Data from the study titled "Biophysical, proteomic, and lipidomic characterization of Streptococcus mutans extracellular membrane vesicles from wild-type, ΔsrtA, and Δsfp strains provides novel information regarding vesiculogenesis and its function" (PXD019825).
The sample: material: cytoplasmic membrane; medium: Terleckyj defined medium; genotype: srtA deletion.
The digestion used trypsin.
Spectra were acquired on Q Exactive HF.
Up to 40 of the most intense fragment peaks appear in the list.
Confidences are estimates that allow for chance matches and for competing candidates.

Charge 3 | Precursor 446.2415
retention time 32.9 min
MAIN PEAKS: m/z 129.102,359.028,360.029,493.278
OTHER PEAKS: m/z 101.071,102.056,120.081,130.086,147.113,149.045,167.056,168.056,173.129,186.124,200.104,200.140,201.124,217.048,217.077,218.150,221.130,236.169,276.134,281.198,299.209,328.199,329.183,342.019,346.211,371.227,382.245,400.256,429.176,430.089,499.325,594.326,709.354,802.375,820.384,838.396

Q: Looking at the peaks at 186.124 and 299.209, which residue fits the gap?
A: The gap equals 113.085 and corresponds to leucine or isoleucine (L/I), which has a residue mass of 113.084.

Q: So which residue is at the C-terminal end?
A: That is lysine (K).

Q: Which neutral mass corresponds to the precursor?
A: With 1.00728 as the proton mass, (m/z − 1.00728) × 3 = 1335.703 Da.

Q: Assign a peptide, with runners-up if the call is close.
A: GKITVEDTFQAK (secure, 99%)

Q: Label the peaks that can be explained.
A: 147.113 y1+, 218.150 y2+, 346.211 y3+, 493.278 y4+, 594.326 y5+, 709.354 y6+, 838.396 y7+, 186.124 b2+, 299.209 b3+, 400.256 b4+, 499.325 b5+, 129.102 y1-H2O+, 130.086 y1-NH3+, 200.140 y2-H2O+, 201.124 y2-NH3+, 328.199 y3-H2O+, 329.183 y3-NH3+, 820.384 y7-H2O+, 281.198 b3-H2O+, 382.245 b4-H2O+, 101.071 imm(Q), 102.056 imm(E), 120.081 imm(F)